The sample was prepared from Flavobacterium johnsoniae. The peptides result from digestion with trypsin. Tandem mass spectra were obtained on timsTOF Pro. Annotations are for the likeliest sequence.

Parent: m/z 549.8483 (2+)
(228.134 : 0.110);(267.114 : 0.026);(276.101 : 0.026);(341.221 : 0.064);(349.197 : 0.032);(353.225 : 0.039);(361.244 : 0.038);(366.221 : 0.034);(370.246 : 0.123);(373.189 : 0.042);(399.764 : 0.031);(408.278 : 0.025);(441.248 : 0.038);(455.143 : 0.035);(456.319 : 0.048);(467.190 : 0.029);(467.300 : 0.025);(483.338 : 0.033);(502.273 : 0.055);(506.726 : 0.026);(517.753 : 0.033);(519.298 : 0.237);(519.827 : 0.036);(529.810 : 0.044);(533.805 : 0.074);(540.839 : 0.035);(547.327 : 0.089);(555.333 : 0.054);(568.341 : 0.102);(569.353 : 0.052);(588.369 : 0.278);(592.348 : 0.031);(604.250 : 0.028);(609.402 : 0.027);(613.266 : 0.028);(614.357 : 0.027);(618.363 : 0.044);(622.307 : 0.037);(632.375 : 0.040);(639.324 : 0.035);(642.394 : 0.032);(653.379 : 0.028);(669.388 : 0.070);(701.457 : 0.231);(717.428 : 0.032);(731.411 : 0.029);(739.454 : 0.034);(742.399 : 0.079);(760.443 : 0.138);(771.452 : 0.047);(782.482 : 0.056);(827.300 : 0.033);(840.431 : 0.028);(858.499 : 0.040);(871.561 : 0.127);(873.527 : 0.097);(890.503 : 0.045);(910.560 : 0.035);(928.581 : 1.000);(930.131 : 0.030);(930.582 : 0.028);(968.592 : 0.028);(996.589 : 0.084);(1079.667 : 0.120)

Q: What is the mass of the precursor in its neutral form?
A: In daltons, 1097.682, from (m/z − 1.00728) × 2.

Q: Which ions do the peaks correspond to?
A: 361.24 -> y(3), 588.37 -> y(5), 701.46 -> y(6), 871.56 -> y(8), 928.58 -> y(9), 228.13 -> b(3), 456.32 -> y(4)-18, 540.84 -> parent-18^2

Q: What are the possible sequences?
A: AVGGLINIITK
Match probability: 99%
Could also be: -

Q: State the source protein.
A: TonB-dependent receptor (BKM63_05710, A0A1J7CLE5), residues 220 to 230; it is shared, with other genes numbering 1.

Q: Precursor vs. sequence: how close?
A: The computed m/z is 549.8477; the error is therefore +1.1 ppm.